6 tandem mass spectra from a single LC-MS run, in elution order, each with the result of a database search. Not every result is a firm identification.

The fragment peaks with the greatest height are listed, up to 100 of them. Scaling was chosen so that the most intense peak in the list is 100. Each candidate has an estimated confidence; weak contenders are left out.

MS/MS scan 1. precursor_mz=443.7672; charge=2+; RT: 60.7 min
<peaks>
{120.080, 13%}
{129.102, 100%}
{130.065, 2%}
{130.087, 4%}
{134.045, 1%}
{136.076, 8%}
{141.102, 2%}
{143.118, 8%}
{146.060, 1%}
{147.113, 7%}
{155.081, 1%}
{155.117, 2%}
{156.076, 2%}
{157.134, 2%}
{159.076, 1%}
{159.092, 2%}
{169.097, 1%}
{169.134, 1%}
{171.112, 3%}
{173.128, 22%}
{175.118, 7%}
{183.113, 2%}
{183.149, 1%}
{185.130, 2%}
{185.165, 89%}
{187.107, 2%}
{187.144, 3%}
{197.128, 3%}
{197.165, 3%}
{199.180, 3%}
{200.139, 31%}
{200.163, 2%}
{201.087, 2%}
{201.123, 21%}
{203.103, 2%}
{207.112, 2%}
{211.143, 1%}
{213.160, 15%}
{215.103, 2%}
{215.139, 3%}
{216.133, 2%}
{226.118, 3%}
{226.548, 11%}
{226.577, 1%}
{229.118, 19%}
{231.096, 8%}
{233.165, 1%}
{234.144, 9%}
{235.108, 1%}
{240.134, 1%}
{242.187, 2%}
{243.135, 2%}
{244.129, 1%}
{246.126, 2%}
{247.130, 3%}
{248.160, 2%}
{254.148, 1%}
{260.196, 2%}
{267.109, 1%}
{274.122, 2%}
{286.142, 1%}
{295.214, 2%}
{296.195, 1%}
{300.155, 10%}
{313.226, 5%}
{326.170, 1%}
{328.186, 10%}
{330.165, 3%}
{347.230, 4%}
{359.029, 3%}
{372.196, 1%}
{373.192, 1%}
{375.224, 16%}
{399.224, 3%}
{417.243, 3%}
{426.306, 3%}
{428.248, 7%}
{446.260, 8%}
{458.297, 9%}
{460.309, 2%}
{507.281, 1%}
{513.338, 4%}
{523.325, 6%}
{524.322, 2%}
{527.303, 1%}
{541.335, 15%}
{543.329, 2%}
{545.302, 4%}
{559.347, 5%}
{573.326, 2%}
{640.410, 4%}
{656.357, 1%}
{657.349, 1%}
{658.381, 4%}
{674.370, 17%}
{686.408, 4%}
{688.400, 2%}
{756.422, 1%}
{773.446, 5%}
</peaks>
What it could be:
1. LVDLAKLD	0.99
Protein: Periplasmic protein involved in polysaccharide export (Ferpe_0100, H9U9R9)
Species: Fervidobacterium pennivorans
Precursor neutral mass: 885.520 Da
Assigned peaks: 134.05 (y1); 185.17 (a2); 213.16 (b2); 229.12 (y2-H2O); 247.13 (y2); 300.16 (int DLA); 313.23 (int LAK); 328.19 (b3); 375.22 (y3); 399.22 (int VDLA); 426.31 (int LAKL); 428.25 (y4-H2O); 446.26 (y4); 541.34 (y5-H2O); 559.35 (y5); 640.41 (b6); 656.36 (y6-H2O); 657.35 (y6-NH3); 674.37 (y6); 756.42 (y7-NH3); 773.45 (y7)

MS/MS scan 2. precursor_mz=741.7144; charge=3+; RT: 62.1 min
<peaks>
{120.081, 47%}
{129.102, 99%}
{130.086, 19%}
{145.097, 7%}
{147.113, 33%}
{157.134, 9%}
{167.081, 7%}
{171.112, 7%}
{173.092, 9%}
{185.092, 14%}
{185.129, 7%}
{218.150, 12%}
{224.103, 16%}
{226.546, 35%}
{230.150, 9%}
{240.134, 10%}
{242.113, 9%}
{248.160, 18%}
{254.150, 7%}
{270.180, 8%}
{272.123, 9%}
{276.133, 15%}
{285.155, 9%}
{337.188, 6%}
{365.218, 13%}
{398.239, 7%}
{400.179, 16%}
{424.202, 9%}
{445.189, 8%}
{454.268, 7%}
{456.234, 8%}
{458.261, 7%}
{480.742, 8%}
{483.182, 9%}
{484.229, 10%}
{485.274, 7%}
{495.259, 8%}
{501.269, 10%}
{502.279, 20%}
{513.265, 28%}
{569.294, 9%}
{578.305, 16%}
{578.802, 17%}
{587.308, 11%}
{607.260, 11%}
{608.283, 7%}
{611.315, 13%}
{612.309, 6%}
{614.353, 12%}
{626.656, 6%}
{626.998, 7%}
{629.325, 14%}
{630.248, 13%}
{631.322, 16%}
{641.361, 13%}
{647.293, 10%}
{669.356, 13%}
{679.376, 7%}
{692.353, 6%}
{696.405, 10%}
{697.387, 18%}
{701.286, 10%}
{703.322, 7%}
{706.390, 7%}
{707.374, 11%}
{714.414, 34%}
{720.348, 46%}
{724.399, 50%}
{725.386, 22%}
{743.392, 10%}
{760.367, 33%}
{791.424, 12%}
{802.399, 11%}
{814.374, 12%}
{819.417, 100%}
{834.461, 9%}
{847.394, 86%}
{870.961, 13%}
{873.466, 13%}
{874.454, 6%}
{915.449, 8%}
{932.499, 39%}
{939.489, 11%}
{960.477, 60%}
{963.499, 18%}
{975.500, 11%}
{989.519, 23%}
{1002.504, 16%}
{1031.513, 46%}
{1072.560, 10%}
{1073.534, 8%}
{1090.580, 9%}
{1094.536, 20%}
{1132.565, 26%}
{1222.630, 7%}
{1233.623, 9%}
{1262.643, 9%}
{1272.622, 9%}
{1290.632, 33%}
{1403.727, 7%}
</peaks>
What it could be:
1. KFNC(cam)GLVIGTTALSEEHFAK as its M+1 isotope	0.99
Protein: 4-hydroxy-tetrahydrodipicolinate reductase (dapB, H9UAB0)
Species: Fervidobacterium pennivorans
Precursor neutral mass: 2222.121 Da (M+1 peak)
Assigned peaks: 120.08 (immonium F); 129.10 (y1-H2O); 130.09 (y1-NH3); 145.10 (int TA-CO); 147.11 (y1); 157.13 (int AL-CO); 171.11 (int GL); 173.09 (int TA); 185.13 (int AL); 218.15 (y2); 270.18 (int GLV); 365.22 (y3); 424.20 (y7++); 445.19 (int NC(cam)GL); 480.74 (y8++); 483.18 (int SEEH); 495.26 (b9++); 502.28 (y4); 587.31 (b11-H2O++); 607.26 (b5); 631.32 (y5); 679.38 (b13-H2O++); 692.35 (a6); 703.32 (b6-NH3); 720.35 (b6); 743.39 (y14-NH3++); 760.37 (y6); 791.42 (a7); 802.40 (b7-NH3); 819.42 (b7); 847.39 (y7); 932.50 (b8); 960.48 (y8); 989.52 (b9); 1031.51 (y9); 1072.56 (b10-H2O); 1073.53 (b10-NH3); 1090.58 (b10); 1132.57 (y10); 1233.62 (y11); 1262.64 (b12); 1272.62 (y12-H2O); 1290.63 (y12); 1403.73 (y13)

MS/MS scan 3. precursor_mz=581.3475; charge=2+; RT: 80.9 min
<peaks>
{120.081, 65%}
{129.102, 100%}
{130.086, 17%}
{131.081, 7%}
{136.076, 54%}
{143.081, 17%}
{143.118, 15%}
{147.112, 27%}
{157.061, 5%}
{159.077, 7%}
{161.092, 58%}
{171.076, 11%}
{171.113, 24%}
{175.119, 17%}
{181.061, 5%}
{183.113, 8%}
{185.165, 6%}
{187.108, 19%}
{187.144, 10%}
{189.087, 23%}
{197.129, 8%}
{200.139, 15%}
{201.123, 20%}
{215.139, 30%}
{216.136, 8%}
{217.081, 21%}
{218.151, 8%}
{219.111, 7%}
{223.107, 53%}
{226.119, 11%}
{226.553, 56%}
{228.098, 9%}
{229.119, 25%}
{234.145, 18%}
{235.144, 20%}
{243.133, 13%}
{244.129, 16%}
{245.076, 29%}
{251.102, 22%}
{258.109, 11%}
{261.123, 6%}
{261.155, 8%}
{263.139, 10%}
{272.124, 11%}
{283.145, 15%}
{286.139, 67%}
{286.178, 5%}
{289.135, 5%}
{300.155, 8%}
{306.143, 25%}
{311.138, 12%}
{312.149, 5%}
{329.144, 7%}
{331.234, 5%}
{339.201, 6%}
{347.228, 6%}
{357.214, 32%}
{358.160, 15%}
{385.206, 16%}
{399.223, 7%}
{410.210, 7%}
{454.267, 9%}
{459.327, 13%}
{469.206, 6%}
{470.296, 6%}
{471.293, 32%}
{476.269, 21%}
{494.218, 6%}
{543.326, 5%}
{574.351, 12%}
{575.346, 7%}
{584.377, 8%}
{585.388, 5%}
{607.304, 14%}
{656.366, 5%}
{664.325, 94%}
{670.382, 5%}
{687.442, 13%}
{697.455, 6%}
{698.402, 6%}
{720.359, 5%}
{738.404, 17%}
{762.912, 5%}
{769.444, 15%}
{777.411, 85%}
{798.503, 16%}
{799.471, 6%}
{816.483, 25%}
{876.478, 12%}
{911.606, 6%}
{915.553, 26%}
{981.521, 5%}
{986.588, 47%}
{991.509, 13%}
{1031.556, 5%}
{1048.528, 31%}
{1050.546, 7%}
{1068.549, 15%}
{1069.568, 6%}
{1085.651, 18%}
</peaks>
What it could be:
1. SYLTLLPLNK	0.95
Protein: PAS domain S-box/diguanylate cyclase (GGDEF) domain-containing protein (Ferpe_0525, H9UAX0)
Species: Fervidobacterium pennivorans
Precursor neutral mass: 1160.680 Da
Assigned peaks: 129.10 (y1-H2O); 130.09 (y1-NH3); 136.08 (immonium Y); 147.11 (y1); 223.11 (a2); 244.13 (y2-NH3); 251.10 (b2); 261.16 (y2); 357.21 (y3-NH3); 454.27 (y4-NH3); 471.29 (y4); 584.38 (y5); 697.46 (y6); 798.50 (y7)

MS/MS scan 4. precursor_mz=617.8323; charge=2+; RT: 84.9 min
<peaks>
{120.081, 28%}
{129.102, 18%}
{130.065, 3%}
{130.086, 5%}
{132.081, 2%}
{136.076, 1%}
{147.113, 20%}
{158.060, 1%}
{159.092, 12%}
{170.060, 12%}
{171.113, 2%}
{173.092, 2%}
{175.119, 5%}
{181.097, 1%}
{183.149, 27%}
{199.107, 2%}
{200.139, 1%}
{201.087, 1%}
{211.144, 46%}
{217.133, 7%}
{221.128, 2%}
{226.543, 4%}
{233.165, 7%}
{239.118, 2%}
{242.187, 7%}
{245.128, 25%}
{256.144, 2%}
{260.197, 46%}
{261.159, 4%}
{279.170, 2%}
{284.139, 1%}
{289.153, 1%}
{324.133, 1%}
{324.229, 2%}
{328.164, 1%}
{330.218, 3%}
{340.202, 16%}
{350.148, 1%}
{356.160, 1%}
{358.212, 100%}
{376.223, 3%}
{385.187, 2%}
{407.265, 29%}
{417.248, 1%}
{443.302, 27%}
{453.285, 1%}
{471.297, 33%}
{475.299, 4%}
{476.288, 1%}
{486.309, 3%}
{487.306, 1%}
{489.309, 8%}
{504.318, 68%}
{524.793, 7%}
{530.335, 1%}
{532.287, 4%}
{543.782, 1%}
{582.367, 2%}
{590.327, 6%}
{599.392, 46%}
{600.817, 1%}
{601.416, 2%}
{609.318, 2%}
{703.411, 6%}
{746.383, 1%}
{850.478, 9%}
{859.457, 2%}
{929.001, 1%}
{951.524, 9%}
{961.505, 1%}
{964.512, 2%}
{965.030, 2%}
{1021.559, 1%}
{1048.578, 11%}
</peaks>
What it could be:
1. WPTFLDATKR	0.90
Protein: ABC-type dipeptide transport system, periplasmic component (Ferpe_0761, H9UBI5)
Species: Fervidobacterium pennivorans
Precursor neutral mass: 1233.650 Da
Assigned peaks: 120.08 (immonium F); 159.09 (immonium W); 175.12 (y1); 256.14 (a2); 284.14 (b2); 385.19 (b3); 475.30 (y4); 524.79 (y9++); 590.33 (y5); 609.32 (parent-NH3++); 703.41 (y6); 850.48 (y7); 951.52 (y8); 1048.58 (y9)

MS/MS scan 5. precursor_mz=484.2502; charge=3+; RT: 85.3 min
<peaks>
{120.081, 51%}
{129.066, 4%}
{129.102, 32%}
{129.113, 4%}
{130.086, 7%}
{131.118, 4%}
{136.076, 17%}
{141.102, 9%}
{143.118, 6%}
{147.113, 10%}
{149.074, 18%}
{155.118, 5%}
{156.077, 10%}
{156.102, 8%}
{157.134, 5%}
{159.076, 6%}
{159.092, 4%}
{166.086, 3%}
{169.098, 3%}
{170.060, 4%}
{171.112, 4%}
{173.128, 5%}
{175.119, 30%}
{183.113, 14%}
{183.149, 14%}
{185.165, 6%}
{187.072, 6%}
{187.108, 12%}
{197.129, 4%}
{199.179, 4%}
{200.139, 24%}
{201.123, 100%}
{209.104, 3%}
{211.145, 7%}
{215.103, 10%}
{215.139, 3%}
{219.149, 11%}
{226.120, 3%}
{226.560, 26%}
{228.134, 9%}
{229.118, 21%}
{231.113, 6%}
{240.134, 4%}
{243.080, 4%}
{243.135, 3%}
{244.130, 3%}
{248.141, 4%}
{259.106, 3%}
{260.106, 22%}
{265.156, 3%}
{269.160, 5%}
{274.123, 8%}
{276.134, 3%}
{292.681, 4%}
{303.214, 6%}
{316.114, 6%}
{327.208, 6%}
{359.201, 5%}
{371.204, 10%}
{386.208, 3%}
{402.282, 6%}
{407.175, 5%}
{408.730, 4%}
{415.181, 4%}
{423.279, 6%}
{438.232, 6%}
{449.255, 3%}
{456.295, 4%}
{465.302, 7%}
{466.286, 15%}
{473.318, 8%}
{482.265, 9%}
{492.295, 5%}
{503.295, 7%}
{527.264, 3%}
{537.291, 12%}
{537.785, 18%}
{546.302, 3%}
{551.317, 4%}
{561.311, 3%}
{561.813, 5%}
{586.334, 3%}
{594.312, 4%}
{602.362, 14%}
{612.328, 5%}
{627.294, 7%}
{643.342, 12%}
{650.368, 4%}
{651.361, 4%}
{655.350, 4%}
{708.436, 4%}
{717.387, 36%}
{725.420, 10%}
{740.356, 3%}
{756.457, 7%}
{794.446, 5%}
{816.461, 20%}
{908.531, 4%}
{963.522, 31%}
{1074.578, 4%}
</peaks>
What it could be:
1. DIMQFVDEAVKR	0.99
Protein: Dipeptidyl aminopeptidase/acylaminoacyl peptidase (Ferpe_1527, H9UDK2)
Species: Fervidobacterium pennivorans
Precursor neutral mass: 1449.729 Da
Assigned peaks: 120.08 (immonium F); 129.11 (immonium R); 143.12 (int AV-CO); 171.11 (int AV); 175.12 (y1); 187.11 (int VD-CO); 201.12 (a2); 215.10 (int VD); 229.12 (b2); 248.14 (int QF-CO); 260.11 (int MQ); 276.13 (int QF); 292.68 (y5-H2O++); 303.21 (y2); 316.11 (int DEA); 359.20 (y6++); 402.28 (y3); 407.18 (int MQF); 408.73 (y7++); 415.18 (int VDEA); 456.30 (y4-NH3); 473.32 (y4); 482.27 (y8++); 537.29 (y9-H2O++); 537.79 (y9-NH3++); 546.30 (y9++); 602.36 (y5); 717.39 (y6); 816.46 (y7); 963.52 (y8)

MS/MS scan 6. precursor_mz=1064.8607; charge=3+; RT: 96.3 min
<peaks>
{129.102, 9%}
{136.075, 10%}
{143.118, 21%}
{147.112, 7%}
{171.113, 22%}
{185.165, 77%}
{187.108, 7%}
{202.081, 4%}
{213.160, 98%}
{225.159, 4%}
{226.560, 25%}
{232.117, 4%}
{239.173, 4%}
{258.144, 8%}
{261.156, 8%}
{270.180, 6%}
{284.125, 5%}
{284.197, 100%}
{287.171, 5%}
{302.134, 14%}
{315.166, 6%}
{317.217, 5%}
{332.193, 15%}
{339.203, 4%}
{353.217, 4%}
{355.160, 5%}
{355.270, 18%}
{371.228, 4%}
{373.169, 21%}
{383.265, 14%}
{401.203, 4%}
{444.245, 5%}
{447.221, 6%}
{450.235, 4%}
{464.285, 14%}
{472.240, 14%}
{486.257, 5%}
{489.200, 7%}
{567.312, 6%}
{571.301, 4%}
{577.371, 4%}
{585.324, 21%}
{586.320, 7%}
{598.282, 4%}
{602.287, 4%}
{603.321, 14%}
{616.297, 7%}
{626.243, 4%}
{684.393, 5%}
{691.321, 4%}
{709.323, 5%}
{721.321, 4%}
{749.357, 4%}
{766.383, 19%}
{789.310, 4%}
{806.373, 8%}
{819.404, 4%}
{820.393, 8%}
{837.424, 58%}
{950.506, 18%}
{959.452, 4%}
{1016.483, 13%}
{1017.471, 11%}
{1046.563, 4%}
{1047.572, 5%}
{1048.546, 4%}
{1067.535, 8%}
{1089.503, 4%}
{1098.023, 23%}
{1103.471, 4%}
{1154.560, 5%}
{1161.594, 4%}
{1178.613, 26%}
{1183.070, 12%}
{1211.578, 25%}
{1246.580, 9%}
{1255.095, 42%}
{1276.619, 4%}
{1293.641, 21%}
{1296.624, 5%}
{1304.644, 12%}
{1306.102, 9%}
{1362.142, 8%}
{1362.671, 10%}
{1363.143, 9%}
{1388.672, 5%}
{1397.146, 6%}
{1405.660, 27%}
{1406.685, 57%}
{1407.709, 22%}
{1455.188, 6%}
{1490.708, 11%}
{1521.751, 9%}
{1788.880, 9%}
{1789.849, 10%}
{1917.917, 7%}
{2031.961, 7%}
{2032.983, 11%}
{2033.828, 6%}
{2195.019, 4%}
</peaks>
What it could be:
1. IVAVSDVSGGLYNEN(-nh3)GLDIDDLIAYRDANK	0.65
2. something unlisted	0.35
Precursor neutral mass: 3191.560 Da
Assigned peaks: 129.10 (y1-H2O); 136.08 (immonium Y); 143.12 (int VA-CO); 147.11 (y1); 171.11 (int VA); 185.17 (a2); 187.11 (int VS); 202.08 (int SGG); 213.16 (b2); 258.14 (int AVS); 261.16 (y2); 270.18 (int VAV); 284.13 (int VSD-H2O); 284.20 (b3); 302.13 (int VSD); 315.17 (y3-NH3); 332.19 (y3); 355.27 (a4); 373.17 (int AVSD); 383.27 (b4); 401.20 (int VSDV); 447.22 (y4); 567.31 (b6-H2O); 585.32 (b6); 603.32 (y5); 684.39 (b7); 749.36 (y6-NH3); 766.38 (y6); 819.40 (y7-H2O); 820.39 (y7-NH3); 837.42 (y7); 950.51 (y8); 1016.48 (y18++); 1046.56 (y9-NH3); 1047.57 (y9-NH3 iso1); 1089.50 (y19-NH3++); 1098.02 (y19++); 1154.56 (y20++); 1178.61 (y10); 1183.07 (y21++); 1211.58 (y22++); 1246.58 (y23-NH3++); 1255.10 (y23++); 1276.62 (y11-NH3); 1293.64 (y11); 1362.14 (y25++); 1397.15 (y26-NH3++); 1405.66 (y26++); 1455.19 (y27++); 1490.71 (y28++); 1521.75 (y13); 1788.88 (y16); 1917.92 (y17); 2031.96 (y18); 2195.02 (y19)

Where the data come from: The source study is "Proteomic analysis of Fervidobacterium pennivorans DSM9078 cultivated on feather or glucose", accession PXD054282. Species sampled: Fervidobacterium pennivorans DSM 9078. Sample conditions: strain: DSM 9078; genome: CP003260. Proteolysis was carried out with trypsin. For these measurements the instrument was Orbitrap Exploris 480.